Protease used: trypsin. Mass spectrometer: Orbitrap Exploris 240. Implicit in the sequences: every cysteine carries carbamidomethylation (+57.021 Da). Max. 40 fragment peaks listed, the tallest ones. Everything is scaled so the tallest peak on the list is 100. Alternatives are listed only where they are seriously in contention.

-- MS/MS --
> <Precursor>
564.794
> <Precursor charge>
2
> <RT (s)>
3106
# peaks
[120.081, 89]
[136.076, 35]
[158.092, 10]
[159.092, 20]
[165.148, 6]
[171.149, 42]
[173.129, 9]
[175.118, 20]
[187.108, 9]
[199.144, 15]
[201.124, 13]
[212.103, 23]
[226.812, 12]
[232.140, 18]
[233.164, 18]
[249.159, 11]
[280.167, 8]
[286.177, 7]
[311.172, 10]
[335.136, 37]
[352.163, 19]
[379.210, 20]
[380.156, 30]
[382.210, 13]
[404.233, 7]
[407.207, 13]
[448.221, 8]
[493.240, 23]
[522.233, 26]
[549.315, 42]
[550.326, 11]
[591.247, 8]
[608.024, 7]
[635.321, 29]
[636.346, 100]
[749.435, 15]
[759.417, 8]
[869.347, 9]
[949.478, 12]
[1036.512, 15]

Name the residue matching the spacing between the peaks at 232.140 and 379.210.
The separation is 147.070, consistent with phenylalanine (F) at residue mass 147.068.

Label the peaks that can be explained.
175.118 (y1), 232.140 (y2), 379.210 (y3), 549.315 (y5), 636.346 (y6), 749.435 (y7), 380.156 (b4), 493.240 (b5), 158.092 (y1-NH3), 352.163 (a4), 173.129 (LS-CO internal), 201.124 (LS internal), 212.103 (PN internal), 382.210 (GPNL internal), 120.081 (Imm-F)

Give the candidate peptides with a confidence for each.
[Gln->pyro-Glu]-QGPNLSGLFGR
Match confidence: 0.99

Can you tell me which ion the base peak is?
The ion at m/z 636.346 is y6, corresponding to the last 6 residues (SGLFGR), charge 1+.

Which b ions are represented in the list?
b4 and b5.